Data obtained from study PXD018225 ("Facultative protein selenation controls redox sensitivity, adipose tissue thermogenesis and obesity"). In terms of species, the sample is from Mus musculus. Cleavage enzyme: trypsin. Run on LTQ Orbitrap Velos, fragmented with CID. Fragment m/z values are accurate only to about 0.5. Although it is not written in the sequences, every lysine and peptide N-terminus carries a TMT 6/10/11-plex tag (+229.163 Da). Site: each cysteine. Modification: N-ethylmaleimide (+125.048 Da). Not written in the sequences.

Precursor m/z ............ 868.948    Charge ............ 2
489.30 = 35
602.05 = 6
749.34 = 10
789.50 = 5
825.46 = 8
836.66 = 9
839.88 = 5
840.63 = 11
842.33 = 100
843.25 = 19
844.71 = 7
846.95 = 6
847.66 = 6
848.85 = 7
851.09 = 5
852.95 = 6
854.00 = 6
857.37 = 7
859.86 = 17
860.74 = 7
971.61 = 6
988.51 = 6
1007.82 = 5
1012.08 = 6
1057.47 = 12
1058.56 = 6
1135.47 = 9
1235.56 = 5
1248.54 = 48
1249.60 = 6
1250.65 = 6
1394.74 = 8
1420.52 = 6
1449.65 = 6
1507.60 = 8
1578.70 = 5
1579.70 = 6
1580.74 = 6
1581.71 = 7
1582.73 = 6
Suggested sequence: SGDLFNCGSLTIR [99%]
PTMs: only the fixed ones
Matched intensity: 34%
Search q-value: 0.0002
Species: Mus musculus
Order not shown by the fragments: G2-D3, N6-S9, L10-T11, I12-R13
Fragment annotation: 988.51 -> y(8); 1135.47 -> y(9); 1248.54 -> y(10); 1420.52 -> y(12); 489.30 -> b(3); 749.34 -> b(5); 1235.56 -> b(9); 1449.65 -> b(11); 857.37 -> y(7)-NH3; 859.86 -> precursor-H2O^2; 1249.60 -> y(10) isotope